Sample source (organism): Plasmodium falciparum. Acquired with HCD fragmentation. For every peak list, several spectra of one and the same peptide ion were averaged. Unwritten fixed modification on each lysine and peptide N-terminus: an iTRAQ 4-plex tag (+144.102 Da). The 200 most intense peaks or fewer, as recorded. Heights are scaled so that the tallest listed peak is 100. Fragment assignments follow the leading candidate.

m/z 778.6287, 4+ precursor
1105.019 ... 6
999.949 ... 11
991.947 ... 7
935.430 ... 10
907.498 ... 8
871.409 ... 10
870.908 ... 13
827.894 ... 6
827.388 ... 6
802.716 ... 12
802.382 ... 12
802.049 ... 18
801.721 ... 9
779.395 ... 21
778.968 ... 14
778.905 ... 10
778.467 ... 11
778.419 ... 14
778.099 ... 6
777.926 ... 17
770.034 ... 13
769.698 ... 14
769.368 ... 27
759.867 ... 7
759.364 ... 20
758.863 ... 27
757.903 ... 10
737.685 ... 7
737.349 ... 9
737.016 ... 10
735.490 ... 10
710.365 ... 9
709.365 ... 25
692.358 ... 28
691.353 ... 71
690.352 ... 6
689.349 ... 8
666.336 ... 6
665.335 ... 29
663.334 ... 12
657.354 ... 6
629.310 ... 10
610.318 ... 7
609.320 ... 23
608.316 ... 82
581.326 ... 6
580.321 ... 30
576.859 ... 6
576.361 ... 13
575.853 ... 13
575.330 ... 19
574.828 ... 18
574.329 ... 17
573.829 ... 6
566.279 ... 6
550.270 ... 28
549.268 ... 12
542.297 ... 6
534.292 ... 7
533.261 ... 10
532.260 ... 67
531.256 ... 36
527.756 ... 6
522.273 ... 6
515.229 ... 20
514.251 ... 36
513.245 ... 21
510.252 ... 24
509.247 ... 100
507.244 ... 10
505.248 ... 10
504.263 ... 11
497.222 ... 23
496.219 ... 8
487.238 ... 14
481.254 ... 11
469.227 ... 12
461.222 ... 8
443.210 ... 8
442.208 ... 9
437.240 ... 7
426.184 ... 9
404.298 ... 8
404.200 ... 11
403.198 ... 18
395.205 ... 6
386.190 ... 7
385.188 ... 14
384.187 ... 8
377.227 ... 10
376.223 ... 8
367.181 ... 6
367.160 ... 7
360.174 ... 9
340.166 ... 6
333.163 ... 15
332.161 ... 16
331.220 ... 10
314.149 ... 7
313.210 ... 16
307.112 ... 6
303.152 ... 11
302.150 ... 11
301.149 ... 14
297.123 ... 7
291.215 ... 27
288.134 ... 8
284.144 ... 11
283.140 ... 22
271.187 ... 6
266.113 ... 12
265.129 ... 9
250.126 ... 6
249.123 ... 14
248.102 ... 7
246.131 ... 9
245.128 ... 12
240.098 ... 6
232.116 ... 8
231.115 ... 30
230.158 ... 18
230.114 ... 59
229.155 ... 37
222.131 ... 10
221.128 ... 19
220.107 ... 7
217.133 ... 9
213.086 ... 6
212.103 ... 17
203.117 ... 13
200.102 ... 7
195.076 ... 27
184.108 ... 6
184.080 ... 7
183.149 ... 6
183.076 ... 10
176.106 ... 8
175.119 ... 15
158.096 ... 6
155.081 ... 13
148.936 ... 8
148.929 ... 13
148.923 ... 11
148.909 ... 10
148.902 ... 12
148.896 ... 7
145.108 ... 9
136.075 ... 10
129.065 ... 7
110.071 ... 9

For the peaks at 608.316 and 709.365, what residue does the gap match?
The residue matching the gap of 101.049 is threonine (T), residue mass 101.048.

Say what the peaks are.
175.119 y1, 331.220 y2, 758.863 y11²⁺, 827.388 y12²⁺, 870.908 y13²⁺, 935.430 y14²⁺, 999.949 y15²⁺, 1105.019 y17²⁺, 737.016 y17³⁺, 769.368 y18³⁺, 801.721 y19³⁺, 395.205 b2, 509.247 b3, 608.316 b4, 709.365 b5, 313.210 y2-H2O, 691.353 b5-H2O, 481.254 a3, 580.321 a4, 437.240 internal PPIE, 469.227 internal PIEE, 534.292 internal PPPIE, 566.279 internal PPIEE, 663.334 internal PPPIEE, 110.071 Imm-H, 136.075 Imm-Y, 145.108 tag ion, 510.252 b3 iso1, 581.326 a4 iso1, 609.320 b4 iso1, 610.318 b4 iso2, 692.358 b5-H2O iso1, 710.365 b5 iso1, 737.349 y17³⁺ iso1, 737.685 y17³⁺ iso2, 759.364 y11²⁺ iso1, 759.867 y11²⁺ iso2, 769.698 y18³⁺ iso1, 770.034 y18³⁺ iso2, 802.049 y19³⁺ iso1, 802.382 y19³⁺ iso2, 802.716 y19³⁺ iso3, 827.894 y12²⁺ iso1, 871.409 y13²⁺ iso1

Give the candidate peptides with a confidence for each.
SYNVTPPPIEESHPYYQEIYNDRR [99%]

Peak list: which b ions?
b2, b3, b4 and b5.

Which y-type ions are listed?
y1, y2, y11, y12, y13, y14, y15, y17, y18 and y19.

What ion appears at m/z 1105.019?
m/z 1105.019 represents y17²⁺, namely the last 17 residues (PIEESHPYYQEIYNDRR), charge 2+.